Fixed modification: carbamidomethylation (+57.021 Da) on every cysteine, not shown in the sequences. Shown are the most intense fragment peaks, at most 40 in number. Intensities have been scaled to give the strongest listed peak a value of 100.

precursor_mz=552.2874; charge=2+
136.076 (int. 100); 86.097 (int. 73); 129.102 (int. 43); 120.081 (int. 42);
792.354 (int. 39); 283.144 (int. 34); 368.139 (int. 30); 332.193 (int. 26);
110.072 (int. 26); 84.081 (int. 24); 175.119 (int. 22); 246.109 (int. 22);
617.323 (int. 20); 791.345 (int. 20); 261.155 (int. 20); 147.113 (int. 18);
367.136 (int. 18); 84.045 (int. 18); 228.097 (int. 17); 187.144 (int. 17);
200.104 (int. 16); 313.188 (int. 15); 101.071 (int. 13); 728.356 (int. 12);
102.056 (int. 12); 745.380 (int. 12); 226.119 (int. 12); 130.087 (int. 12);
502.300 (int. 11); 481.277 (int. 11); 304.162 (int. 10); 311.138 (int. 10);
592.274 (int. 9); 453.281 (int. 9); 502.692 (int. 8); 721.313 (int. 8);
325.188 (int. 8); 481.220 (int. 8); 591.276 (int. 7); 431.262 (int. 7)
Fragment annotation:
* 84.045 = immonium Q-NH3
* 84.081 = immonium K-NH3
* 86.097 = immonium L/I
* 101.071 = immonium Q
* 129.102 = y1-H2O
* 130.087 = y1-NH3
* 147.113 = y1
* 228.097 = b3-H2O
* 246.109 = b3
* 261.155 = y2
* 332.193 = y3
* 431.262 = y4
* 502.300 = y5
* 617.323 = y6
* 728.356 = y7-NH3
* 745.380 = y7
Proposed peptides:
1) SGTLQDAVANK	0.99
Modified residues: none | Formula: C45H78N14O18 | Precursor mass error: -1.5 ppm | Share of listed intensity explained: 42% | Bond coverage: 8 of 10 | Observed mass: 1102.560 Da

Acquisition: Protein cleavage by trypsin. MS2 spectra: HCD, acquired on Q Exactive.